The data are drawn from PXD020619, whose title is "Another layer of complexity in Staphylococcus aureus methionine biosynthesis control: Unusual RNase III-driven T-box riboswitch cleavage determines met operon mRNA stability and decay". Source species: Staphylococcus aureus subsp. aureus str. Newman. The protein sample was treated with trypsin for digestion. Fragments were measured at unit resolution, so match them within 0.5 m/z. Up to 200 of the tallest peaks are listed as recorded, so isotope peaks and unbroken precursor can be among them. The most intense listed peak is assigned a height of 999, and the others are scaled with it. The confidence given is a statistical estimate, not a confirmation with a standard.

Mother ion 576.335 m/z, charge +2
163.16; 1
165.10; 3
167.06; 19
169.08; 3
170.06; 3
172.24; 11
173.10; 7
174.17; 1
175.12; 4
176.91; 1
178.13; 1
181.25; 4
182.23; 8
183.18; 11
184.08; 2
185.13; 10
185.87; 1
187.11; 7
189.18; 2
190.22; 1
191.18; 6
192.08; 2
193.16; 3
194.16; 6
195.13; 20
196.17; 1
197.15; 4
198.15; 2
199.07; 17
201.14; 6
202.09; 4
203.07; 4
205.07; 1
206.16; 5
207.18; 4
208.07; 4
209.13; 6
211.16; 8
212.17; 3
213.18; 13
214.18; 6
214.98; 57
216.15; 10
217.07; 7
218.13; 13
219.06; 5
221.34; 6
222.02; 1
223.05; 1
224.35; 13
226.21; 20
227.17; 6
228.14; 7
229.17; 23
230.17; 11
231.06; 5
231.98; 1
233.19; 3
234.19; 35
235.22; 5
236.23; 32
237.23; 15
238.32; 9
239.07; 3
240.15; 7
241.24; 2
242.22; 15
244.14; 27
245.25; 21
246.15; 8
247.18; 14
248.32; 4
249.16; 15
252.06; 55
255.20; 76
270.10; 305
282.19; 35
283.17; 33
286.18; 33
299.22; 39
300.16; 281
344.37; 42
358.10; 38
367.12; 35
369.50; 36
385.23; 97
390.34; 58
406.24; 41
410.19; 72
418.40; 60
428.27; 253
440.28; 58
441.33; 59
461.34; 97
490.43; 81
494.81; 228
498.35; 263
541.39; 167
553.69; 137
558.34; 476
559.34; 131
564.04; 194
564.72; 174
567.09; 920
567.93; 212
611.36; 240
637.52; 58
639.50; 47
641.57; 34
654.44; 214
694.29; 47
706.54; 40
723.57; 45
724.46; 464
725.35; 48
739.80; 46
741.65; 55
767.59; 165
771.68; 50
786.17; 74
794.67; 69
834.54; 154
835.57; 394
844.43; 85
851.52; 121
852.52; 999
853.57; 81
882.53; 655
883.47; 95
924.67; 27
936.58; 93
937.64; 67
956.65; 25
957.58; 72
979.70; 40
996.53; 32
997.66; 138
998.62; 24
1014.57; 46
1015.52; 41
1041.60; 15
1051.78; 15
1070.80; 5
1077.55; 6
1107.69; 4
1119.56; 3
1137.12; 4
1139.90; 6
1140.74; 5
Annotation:
- 852.52: y7+
- 567.09: precursor-H2O++
- 882.53: b7+
- 724.46: y6+
- 270.10: y2+
- 300.16: b2+
- 498.35: y4+
- 428.27: b3+
- 611.36: y5+
- 494.81: y8++
- 654.44: b5+
- 541.39: b4+
- 767.59: b6+
- 834.54: y7-H2O+
- 997.66: b8+
- 385.23: y3+
- 883.47: b7+ isotope
- 853.57: y7+ isotope
- 410.19: b3-H2O+
- 725.35: y6+ isotope
- 979.70: b8-H2O+
- 706.54: y6-H2O+
- 282.19: b2-H2O+
- 367.12: y3-H2O+
- 998.62: b8+ isotope
Candidate: YK[+8.0142]QLILDDK[+8.0142], probability 0.99
PTMs: a heavy SILAC label on K2 and a heavy SILAC label on K9
Formula: C40[13C]12H86N8[15N]4O16
Cleavages seen: 8 of 8
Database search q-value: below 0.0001
Species: Staphylococcus aureus
Measured neutral mass: 1150.655 Da